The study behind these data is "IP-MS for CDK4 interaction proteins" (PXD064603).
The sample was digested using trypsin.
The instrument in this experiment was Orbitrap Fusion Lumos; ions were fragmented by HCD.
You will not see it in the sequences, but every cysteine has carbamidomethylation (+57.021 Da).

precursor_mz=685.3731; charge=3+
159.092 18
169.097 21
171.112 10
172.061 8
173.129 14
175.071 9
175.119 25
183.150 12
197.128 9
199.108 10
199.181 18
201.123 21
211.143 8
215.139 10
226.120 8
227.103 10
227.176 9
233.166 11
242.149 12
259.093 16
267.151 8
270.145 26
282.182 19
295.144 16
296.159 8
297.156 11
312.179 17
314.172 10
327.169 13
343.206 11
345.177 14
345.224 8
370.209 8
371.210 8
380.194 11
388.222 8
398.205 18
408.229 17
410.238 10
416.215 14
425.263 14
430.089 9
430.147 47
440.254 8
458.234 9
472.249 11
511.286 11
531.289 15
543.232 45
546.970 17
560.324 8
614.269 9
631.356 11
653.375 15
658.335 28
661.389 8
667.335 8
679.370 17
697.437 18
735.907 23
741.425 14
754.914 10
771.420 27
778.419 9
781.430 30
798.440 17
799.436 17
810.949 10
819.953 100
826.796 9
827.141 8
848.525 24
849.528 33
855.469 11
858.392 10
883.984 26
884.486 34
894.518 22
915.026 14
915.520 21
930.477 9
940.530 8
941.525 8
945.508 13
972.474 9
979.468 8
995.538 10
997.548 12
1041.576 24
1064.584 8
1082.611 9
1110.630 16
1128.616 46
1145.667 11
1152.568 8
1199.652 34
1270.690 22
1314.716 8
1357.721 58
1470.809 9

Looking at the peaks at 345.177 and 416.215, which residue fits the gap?
They sit 71.038 apart, and that matches alanine (A) (residue mass 71.037).

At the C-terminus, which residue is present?
Arginine [R].

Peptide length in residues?
Peptide length = 20 residues.

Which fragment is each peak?
175.119 (y1 +R), 312.179 (y2 +H), 425.263 (y3 +I), 653.375 (y5 +DL), 781.430 (y6 +Q), 894.518 (y7 +L), 1041.576 (y8 +F), 1128.616 (y9 +S), 1199.652 (y10 +A), 1270.690 (y11 +A), 1357.721 (y12 +S), 679.370 (y12^2), 1470.809 (y13 +I), 735.907 (y13^2), 771.420 (y14^2 +A), 819.953 (y15^2 +P), 883.984 (y17^2 +GA), 940.530 (y18^2 +L), 175.071 (b2 +SS), 345.177 (b4 +LG), 416.215 (b5 +A), 855.469 (b10), 810.949 (y15-18^2), 270.145 (b3-18), 327.169 (b4-18), 398.205 (b5-18), 388.222 (a5), 169.097 (int AP), 171.112 (int LG), 173.129 (int SL-28), 199.181 (int LI-28), 201.123 (int SL), 226.120 (int GAP), 227.176 (int LI), 242.149 (int LQ), 282.182 (int PAI), 297.156 (int GAPA), 440.254 (int PAISA), 511.286 (int PAISAA), 884.486 (y17^2 13C)

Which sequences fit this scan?
SSLGAPAISAASFLQDLIHR
Certainty: 99%

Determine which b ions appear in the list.
b2, b4, b5 and b10.